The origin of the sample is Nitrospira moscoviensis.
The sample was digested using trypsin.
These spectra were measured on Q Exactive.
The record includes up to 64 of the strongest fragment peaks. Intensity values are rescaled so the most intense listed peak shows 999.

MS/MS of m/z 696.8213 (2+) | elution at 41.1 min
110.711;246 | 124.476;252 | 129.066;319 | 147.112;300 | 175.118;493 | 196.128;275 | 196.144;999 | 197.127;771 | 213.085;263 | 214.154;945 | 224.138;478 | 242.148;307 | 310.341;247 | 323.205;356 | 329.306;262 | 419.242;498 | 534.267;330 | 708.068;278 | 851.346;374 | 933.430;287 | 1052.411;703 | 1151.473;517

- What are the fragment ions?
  {"y1": 175.118, "a2": 214.154, "b2-H2O": 224.138, "b2": 242.148, "b3-H2O": 323.205, "y3": 419.242, "y4": 534.267, "y7": 851.346, "y9": 1052.411, "y10": 1151.473}

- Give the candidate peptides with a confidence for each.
  QIVSNSDDDLMR (prob. 0.99)

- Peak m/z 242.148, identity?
  m/z: 242.148 | Ion: b2 | Description: the first 2 residues (QI), charge 1+

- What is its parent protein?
  S-transferase (yqjG, A0A0K2GH94), residues 130 to 141.

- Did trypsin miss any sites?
  It has none.